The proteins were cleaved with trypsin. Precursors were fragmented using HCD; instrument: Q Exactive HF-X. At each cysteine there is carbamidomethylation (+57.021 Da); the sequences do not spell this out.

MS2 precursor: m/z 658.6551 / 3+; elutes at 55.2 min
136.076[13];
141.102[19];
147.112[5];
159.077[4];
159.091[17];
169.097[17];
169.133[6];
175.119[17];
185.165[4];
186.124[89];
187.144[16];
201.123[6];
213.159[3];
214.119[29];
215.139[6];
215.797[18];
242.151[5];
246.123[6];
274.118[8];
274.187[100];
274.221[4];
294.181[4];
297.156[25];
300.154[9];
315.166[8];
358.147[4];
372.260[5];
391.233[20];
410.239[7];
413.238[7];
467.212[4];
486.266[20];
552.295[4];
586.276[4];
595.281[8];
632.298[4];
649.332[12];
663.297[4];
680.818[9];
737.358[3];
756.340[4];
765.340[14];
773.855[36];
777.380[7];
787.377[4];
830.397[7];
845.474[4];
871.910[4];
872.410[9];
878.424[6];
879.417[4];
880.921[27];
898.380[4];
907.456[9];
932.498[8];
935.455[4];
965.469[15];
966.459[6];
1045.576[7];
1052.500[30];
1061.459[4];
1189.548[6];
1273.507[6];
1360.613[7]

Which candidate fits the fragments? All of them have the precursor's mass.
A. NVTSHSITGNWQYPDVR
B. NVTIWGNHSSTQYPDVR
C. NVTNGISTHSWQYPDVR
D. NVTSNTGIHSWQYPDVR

Answer B: NVTIWGNHSSTQYPDVR.

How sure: 0.99
Peaks accounted for: 136.076: immonium Y | 159.091: immonium W | 175.119: y1 | 186.124: a2 | 187.144: internal TI-CO | 201.123: internal VT | 214.119: b2 | 215.139: internal TI | 274.187: y2 | 297.156: b3-H2O | 315.166: b3 | 410.239: b4-H2O | 486.266: y4 | 586.276: y10-H2O^2 | 595.281: y10^2 | 632.298: y5-NH3 | 649.332: y5 | 680.818: y12^2 | 765.340: y13-NH3^2 | 773.855: y13^2 | 830.397: y14^2 | 871.910: y15-H2O^2 | 872.410: y15-NH3^2 | 880.921: y15^2 | 965.469: y8 | 1052.500: y9 | 1189.548: y10 | 1360.613: y12